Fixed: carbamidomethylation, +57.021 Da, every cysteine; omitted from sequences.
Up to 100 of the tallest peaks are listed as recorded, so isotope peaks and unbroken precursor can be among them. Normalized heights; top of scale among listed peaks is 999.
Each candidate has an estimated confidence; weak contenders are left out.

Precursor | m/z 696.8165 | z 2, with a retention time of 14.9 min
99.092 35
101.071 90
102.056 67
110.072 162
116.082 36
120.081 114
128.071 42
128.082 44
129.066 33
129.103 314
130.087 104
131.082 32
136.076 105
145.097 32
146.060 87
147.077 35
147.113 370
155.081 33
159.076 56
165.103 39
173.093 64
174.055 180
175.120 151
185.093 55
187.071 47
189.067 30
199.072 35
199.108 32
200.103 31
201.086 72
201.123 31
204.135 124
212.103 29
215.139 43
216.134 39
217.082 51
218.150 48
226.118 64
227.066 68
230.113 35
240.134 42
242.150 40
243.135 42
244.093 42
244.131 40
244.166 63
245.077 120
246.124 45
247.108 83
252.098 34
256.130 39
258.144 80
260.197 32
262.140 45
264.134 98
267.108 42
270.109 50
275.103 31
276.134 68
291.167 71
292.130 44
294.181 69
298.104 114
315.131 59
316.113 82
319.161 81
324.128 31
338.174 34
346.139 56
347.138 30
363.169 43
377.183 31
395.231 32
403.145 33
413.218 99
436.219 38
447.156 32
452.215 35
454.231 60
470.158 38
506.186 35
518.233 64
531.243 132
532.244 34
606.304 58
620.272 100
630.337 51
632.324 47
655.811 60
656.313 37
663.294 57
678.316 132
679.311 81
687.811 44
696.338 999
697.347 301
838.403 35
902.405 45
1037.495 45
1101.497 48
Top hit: QYAQDM(ox)QVHEK
Conf.: 0.98
PTMs: oxidation on M6
Formula: C58H89N17O21S
Monoisotopic mass: 1391.6140 Da
Precursor error: +3.2 ppm
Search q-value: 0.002
Interpreted peaks:
147.113,y1
413.218,y3
902.405,y7
1101.497,y9
292.130,b2
363.169,b3
129.103,y1-H2O
130.087,y1-NH3
258.144,y2-H2O
838.403,y7-CH4SO
275.103,b2-NH3
346.139,b3-NH3
101.071,a1
264.134,a2
687.811,precursor-H2O^2
315.131,internal AQD
102.056,imm. E
110.072,imm. H
136.076,imm. Y

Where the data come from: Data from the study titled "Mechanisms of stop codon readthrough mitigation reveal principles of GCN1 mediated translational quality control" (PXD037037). Species in the dataset: Caenorhabditis elegans and Homo sapiens. Digestion: trypsin. Acquisition: HCD on Q Exactive HF.